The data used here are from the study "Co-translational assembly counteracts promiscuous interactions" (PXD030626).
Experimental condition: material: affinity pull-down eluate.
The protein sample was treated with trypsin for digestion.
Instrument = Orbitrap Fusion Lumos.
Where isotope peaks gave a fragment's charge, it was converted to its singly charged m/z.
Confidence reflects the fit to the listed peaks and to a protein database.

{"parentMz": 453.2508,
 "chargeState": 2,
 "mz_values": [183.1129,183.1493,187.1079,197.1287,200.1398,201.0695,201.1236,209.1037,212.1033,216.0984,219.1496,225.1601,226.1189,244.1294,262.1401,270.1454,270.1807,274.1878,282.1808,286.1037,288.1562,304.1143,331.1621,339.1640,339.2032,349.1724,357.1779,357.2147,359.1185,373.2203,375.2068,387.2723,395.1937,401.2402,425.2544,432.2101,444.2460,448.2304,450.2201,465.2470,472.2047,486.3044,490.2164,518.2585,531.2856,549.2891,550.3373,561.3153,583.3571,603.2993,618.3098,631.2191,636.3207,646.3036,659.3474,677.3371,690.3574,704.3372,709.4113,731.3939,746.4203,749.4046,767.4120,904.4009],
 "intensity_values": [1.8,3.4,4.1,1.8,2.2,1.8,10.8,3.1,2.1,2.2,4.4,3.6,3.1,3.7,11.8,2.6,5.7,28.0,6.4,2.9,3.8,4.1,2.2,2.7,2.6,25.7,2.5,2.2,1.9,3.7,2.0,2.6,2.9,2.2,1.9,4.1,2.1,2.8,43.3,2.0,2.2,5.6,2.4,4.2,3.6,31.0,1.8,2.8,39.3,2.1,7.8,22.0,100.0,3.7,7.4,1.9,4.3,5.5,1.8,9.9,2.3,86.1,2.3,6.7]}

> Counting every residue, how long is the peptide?
Number of residues: 9.

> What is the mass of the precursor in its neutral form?
It is 904.487 Da, since (m/z − 1.00728) × 2 gives that value.

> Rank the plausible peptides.
GVLSVTSDK
Estimated probability: 0.99

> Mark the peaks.
m/z 262.1401: y2
m/z 349.1724: y3
m/z 450.2201: y4
m/z 549.2891: y5
m/z 636.3207: y6
m/z 749.4046: y7
m/z 375.2068: y7^2+
m/z 270.1807: b3
m/z 357.2147: b4
m/z 244.1294: y2-H2O
m/z 331.1621: y3-H2O
m/z 432.2101: y4-H2O
m/z 618.3098: y6-H2O
m/z 731.3939: y7-H2O
m/z 339.2032: b4-H2O
m/z 444.2460: p-H2O^2+
m/z 183.1129: internal LS-H2O
m/z 187.1079: internal SV
m/z 201.1236: internal LS
m/z 270.1454: internal SVT-H2O
m/z 286.1037: internal TSD-H2O
m/z 288.1562: internal SVT
m/z 304.1143: internal TSD
m/z 401.2402: internal LSVT

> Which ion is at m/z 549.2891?
The signal at m/z 549.2891 is annotated y5: the last 5 residues (VTSDK), charge 1+.

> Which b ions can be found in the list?
b3 and b4.